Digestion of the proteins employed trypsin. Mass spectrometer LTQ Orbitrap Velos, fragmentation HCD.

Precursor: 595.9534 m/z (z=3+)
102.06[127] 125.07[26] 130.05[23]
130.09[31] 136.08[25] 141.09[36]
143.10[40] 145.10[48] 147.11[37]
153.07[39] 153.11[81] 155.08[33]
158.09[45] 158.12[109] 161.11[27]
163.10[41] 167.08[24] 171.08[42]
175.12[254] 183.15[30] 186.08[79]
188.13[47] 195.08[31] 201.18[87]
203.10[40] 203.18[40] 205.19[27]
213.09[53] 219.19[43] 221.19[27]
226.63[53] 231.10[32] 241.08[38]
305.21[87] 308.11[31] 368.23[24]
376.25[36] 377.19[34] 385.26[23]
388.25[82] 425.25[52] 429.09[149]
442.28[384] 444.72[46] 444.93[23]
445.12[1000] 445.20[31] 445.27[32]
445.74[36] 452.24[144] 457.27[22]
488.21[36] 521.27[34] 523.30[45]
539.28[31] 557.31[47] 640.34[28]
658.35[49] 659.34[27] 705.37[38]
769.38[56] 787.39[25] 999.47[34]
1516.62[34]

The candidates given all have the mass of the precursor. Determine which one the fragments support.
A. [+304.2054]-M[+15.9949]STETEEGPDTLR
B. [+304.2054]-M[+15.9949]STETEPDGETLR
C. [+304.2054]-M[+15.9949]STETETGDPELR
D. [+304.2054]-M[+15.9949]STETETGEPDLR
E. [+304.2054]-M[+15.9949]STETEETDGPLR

Which one? E, [+304.2054]-M[+15.9949]STETEETDGPLR. Matched b and y ions: 8 for A, 7 for B, 7 for C, 7 for D and 11 for E.

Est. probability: 0.99
Fragment matches: immonium E = 102.06, y1-17 = 158.09, y1 = 175.12, cleaved tag = 305.21, y3-17 = 368.23, y3 = 385.26, y4-17 = 425.25, y4 = 442.28, b1 = 452.24, b2-18 = 521.27, b2 = 539.28, y5 = 557.31, b3 = 640.34, y6 = 658.35, b4-64 = 705.37, b4 = 769.38, y7 = 787.39, b6 = 999.47